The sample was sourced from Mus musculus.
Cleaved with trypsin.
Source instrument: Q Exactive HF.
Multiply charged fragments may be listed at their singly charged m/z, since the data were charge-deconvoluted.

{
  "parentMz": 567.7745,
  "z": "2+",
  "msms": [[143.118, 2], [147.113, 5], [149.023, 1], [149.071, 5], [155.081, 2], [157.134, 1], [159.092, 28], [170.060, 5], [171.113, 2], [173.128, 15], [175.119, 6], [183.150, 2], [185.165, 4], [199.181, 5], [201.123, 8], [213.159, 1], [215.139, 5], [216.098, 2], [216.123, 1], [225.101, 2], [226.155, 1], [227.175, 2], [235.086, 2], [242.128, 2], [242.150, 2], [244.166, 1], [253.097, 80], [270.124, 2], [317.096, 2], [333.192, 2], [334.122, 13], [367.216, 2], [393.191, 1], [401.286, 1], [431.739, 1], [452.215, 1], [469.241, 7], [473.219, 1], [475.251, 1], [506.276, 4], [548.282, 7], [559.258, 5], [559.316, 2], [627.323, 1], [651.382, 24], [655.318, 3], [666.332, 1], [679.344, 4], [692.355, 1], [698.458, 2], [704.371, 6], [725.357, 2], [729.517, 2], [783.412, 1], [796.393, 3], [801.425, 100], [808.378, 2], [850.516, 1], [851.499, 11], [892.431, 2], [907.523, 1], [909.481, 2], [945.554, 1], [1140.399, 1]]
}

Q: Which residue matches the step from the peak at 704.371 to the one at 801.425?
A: The separation is 97.054, consistent with proline (P) at residue mass 97.053.

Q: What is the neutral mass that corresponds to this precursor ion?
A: The value is 1133.534 Da, the product of (m/z − 1.00728) and 2.

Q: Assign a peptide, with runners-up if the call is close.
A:
1. WM[Oxidation]PGVSQWK [99%]

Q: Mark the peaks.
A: y1 = 147.113, int(PG) = 155.081, immonium W = 159.092, int(SQ) = 216.098, b2-CH4SO = 270.124, y2 = 333.192, b2 = 334.122, int(PGVSQ) = 469.241, y4 = 548.282, precursor-NH3^2+ = 559.258, int(PGVSQW) = 655.318, y6 = 704.371, y7-H2O = 783.412, y7 = 801.425